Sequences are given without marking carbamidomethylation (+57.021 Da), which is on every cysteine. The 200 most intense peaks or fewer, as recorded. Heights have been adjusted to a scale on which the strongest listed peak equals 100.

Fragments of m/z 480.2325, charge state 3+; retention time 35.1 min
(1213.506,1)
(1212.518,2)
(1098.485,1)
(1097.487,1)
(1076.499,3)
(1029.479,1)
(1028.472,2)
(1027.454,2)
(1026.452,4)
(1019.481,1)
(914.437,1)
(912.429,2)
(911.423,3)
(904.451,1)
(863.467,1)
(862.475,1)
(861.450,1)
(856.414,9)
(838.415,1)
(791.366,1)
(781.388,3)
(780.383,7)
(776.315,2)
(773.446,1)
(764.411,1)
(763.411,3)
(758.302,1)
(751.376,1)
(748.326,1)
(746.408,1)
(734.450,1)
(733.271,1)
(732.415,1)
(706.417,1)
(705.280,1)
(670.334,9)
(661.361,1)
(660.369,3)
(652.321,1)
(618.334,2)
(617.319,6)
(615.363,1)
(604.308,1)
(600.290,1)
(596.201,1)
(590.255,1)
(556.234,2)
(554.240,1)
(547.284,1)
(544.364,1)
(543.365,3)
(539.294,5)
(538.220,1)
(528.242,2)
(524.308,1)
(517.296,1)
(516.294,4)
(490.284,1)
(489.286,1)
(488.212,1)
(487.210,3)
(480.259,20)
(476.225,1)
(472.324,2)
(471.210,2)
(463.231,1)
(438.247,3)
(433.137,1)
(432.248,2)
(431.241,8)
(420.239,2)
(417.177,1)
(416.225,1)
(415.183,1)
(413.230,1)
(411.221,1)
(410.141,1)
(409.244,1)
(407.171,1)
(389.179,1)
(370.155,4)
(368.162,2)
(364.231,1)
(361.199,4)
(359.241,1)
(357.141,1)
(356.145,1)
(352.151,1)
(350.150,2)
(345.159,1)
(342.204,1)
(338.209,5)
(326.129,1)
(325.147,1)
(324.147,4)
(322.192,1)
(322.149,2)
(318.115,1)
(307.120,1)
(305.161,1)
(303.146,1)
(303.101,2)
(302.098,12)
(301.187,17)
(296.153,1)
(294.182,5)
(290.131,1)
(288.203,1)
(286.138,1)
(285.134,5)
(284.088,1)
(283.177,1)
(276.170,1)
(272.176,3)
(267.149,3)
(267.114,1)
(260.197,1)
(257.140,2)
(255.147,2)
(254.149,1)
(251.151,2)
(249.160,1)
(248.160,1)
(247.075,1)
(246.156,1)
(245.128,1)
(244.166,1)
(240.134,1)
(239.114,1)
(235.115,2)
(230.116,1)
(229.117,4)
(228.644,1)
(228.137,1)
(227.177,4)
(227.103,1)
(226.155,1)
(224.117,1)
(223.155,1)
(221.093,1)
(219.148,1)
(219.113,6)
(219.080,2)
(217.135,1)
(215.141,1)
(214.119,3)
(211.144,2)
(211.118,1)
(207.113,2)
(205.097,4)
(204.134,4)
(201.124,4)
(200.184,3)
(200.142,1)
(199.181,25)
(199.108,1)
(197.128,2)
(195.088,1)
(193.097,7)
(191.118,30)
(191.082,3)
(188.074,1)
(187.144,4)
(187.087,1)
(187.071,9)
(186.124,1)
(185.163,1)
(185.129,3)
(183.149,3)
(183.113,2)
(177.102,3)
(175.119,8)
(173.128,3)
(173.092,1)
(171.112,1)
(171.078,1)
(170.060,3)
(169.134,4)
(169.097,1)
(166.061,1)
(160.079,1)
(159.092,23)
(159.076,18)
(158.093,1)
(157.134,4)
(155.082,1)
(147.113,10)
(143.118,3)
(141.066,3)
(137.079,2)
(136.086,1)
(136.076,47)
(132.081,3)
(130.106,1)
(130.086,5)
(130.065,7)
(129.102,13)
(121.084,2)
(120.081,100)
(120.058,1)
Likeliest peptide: LIDADMYWHFK
Match probability: 99%
Chemical formula: C69H95N15O17S
Calculated monoisotopic mass: 1437.6751 Da
Cleavages seen: 9 of 10
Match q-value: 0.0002
Ion assignments:
- y1, 147.113
- y2, 294.182
- y3, 431.241
- y4, 617.319
- y5, 780.383
- y6, 911.423
- y7, 1026.452
- y8, 1097.487
- y9, 1212.518
- b2, 227.177
- b3, 342.204
- y1-H2O, 129.102
- y1-NH3, 130.086
- y2-H2O, 276.170
- y3-H2O, 413.230
- y4-NH3, 600.290
- a2, 199.181
- int(DA-CO), 159.076
- int(DA), 187.071
- int(ID-CO), 201.124
- int(DM-CO), 219.080
- int(ID), 229.117
- int(DM), 247.075
- int(HF-CO), 257.140
- int(HF), 285.134
- int(WH-CO), 296.153
- int(DAD), 302.098
- int(WH), 324.147
- int(YW), 350.150
- int(DMY), 410.141
- int(IDAD), 415.183
- int(DADM), 433.137
- int(WHF), 471.210
- int(YWH), 487.210
- imm(F), 120.081
- imm(Y), 136.076
- imm(W), 159.092
- imm(F) iso1, 121.084
- y1-H2O iso1, 130.106
- imm(Y) iso1, 137.079
- int(DA-CO) iso1, 160.079
- int(DA) iso1, 188.074
- a2 iso1, 200.184
- int(HF) iso1, 286.138
- int(DAD) iso1, 303.101
- int(WH) iso1, 325.147
- y3 iso1, 432.248
- int(YWH) iso1, 488.212
- y5 iso1, 781.388
- y6 iso1, 912.429
- y7 iso1, 1027.454
- y8 iso1, 1098.485
Further peaks fit a co-eluting peptide: AFFGYWMTHPGK (3+), giving y2 204.134, b2 219.113, y3 301.187, y4 438.247, y5 539.294, y6 670.334, y7 856.414, y8 1019.481, y9 1076.499

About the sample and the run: Protease: trypsin. Spectra were recorded on Q Exactive HF using HCD fragmentation.